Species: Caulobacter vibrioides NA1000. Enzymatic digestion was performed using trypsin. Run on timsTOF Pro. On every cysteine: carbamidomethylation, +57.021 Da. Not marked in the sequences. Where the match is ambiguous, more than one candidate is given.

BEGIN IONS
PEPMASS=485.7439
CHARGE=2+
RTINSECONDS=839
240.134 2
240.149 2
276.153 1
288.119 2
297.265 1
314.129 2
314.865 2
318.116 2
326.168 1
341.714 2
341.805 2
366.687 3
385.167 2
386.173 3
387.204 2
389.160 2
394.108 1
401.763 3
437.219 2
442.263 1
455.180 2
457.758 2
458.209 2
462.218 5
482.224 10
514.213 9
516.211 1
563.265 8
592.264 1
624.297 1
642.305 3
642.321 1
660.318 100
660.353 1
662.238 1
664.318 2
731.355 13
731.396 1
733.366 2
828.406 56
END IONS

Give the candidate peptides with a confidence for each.
1. AAPAPTDAEK, high, 99%

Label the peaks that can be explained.
240.13 is b3; 276.15 is y2; 288.12 is internal TDA; 462.22 is y4; 482.22 is internal PAPTD; 514.21 is internal PTDAE; 563.27 is y5; 624.30 is b7; 642.31 is y6-H2O; 660.32 is y6; 731.36 is y7; 828.41 is y8

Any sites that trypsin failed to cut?
None were missed.

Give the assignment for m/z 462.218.
The signal at m/z 462.218 corresponds to y4, namely the last 4 residues (DAEK), charge 1+.

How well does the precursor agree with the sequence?
m/z calculated: 485.7456. Resulting error: -3.6 ppm.

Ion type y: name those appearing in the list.
y2, y4, y5, y6, y7 and y8.